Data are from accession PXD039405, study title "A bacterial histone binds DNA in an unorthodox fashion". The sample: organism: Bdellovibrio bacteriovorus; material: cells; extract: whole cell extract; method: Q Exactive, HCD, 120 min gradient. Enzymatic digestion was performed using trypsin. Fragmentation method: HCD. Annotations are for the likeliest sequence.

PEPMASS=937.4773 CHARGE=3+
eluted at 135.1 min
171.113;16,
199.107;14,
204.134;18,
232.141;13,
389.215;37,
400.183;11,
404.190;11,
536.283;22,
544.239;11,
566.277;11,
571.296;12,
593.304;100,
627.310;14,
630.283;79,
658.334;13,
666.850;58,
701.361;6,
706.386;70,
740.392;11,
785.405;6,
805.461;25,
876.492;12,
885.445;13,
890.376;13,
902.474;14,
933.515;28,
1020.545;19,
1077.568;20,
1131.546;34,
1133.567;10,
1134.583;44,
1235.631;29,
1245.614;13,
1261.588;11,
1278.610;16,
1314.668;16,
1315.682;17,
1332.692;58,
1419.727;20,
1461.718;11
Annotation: {"171.113": "int(GL)", "199.107": "int(PT)", "204.134": "y2", "389.215": "y4", "400.183": "int(PTGGS)", "536.283": "y5", "593.304": "y6", "658.334": "y15-NH3++", "666.850": "y15++", "701.361": "y16-H2O++", "706.386": "y7", "805.461": "y8", "876.492": "y9", "885.445": "b9-NH3", "902.474": "b9", "933.515": "y10", "1020.545": "y11", "1077.568": "y12", "1131.546": "b11", "1134.583": "y13", "1235.631": "y14", "1245.614": "y26-NH3++", "1261.588": "b12-NH3", "1278.610": "b12", "1314.668": "y15-H2O", "1315.682": "y15-H2O isotope", "1332.692": "y15", "1419.727": "y16"}
ID: VGFNGLSNINDFLSPTGGSGAVIGFGQGK
P(correct): 99%
PTMs: none; Molecular formula: C125H192N34O40; Monoisotopic mass: 2809.4035 Da; Intensity explained: 79%; Protein: Type II secretion system protein GspD (B9G79_10885, A0A1Z3N9B1); Protein positions: 487-515; Organism: Bdellovibrio bacteriovorus; Measured neutral mass: 2809.410 Da; Residues the ladder does not order: V1-I9, N10-D11, G26-Q27, G28-K29